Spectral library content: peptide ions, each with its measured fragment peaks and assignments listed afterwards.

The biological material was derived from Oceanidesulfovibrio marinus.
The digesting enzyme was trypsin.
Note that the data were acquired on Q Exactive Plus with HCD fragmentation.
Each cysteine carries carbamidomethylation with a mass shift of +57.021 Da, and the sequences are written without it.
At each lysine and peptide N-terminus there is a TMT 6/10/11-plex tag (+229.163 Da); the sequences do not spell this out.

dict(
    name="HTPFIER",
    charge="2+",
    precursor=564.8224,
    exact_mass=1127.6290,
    msms=[
    (102.056, 16, "immonium E"),
    (110.072, 73, "immonium H"),
    (112.087, 59, "immonium R-NH3"),
    (113.071, 28),
    (115.087, 27),
    (116.071, 50),
    (120.081, 18, "immonium F"),
    (136.076, 19),
    (141.201, 39),
    (141.208, 35),
    (141.326, 21),
    (141.333, 14),
    (154.061, 18),
    (155.126, 46),
    (156.123, 40),
    (157.109, 30, "y1-H2O"),
    (157.133, 28),
    (158.092, 84, "y1-NH3"),
    (159.091, 15),
    (159.133, 84),
    (172.072, 18),
    (173.150, 57),
    (175.119, 999, "y1"),
    (175.156, 34),
    (176.160, 64),
    (186.153, 29),
    (188.160, 35),
    (217.134, 17, "internal PF-CO"),
    (221.100, 13),
    (221.113, 14),
    (226.119, 31),
    (229.166, 20),
    (230.170, 528, "tag ion"),
    (233.165, 36),
    (243.134, 29, "internal IE"),
    (245.128, 31, "internal PF"),
    (248.181, 23),
    (252.097, 16),
    (261.156, 67),
    (269.124, 93),
    (287.135, 108, "y2-NH3"),
    (304.161, 41, "y2"),
    (331.209, 13),
    (333.086, 24),
    (339.234, 99, "a1"),
    (342.705, 92),
    (347.698, 17, "b4-H2O²⁺"),
    (349.125, 36),
    (356.703, 153, "b4²⁺"),
    (367.229, 267, "b1"),
    (376.276, 61),
    (386.205, 14),
    (399.247, 65),
    (400.196, 56),
    (400.223, 17, "y3-NH3"),
    (413.244, 35, "b5²⁺"),
    (417.245, 15, "y3"),
    (424.250, 84),
    (424.286, 21),
    (436.732, 15),
    (440.282, 33, "a2"),
    (444.219, 32),
    (449.735, 20),
    (450.268, 19, "b2-H2O"),
    (467.274, 13),
    (468.277, 263, "b2"),
    (477.765, 35, "b6²⁺"),
    (487.255, 20, "internal PFIE"),
    (501.323, 45),
    (532.325, 75),
    (532.712, 15),
    (534.803, 15),
    (542.809, 221),
    (544.272, 15),
    (547.294, 26),
    (555.818, 270, "prec-H2O²⁺"),
    (556.812, 14),
    (594.350, 15),
    (601.336, 14),
    (644.339, 36, "y5-NH3"),
    (661.367, 210, "y5"),
    (683.395, 18),
    (684.400, 46, "a4"),
    (698.394, 17),
    (712.398, 144, "b4"),
    (718.388, 48),
    (744.402, 13, "y6-H2O"),
    (762.415, 186, "y6"),
    (797.486, 37, "a5"),
    (825.483, 75, "b5"),
    (899.473, 121),
    (926.537, 19),
    (929.495, 13),
    (936.514, 19, "b6-H2O"),
    (953.483, 26),
    (954.525, 124, "b6"),
    (956.495, 27),
    (970.510, 282),
    (973.518, 170),
    (974.519, 219)
]
)
Estimated confidence: strong, 90%